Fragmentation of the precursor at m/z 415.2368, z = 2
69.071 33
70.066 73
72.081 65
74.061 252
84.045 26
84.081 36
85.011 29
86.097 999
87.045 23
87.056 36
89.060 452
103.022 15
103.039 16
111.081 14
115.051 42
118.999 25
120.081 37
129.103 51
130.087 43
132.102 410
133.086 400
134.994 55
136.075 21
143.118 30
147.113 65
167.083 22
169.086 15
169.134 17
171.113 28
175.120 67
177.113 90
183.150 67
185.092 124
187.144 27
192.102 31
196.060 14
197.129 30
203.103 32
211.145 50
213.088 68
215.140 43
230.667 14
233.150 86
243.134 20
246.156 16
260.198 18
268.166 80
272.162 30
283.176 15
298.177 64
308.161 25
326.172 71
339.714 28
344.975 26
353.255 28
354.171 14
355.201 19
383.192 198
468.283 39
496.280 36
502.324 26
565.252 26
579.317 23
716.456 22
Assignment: DPIGITTL (prob. 0.99)
Elemental formula: C37H64N8O13; Theoretical neutral mass: 828.4593 Da; Intensity explained: 58%; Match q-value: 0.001; Measured neutral mass: 828.459 Da; Peptide ends: one end was not made by the enzyme; Stretches of unproven order: D1-P2
Peaks accounted for:
86.10 → imm L/I
132.10 → y1
74.06 → imm T
383.19 → b4
185.09 → a2
233.15 → y2
268.17 → internal PIG
70.07 → imm P
326.17 → b3
213.09 → b2
183.15 → internal PI-CO
298.18 → a3
211.15 → internal PI
215.14 → y2-H2O
468.28 → a5
496.28 → b5
203.10 → internal TT
272.16 → internal GIT
143.12 → internal IG-CO
171.11 → internal IG
308.16 → b3-H2O
579.32 → b6-H2O

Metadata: The study covers Chlamydomonas reinhardtii and Saccharomyces cerevisiae. Proteins were subjected to digestion with trypsin. MS used: Q Exactive HF. Fragments with a clear isotope pattern were recalculated as singly charged ions.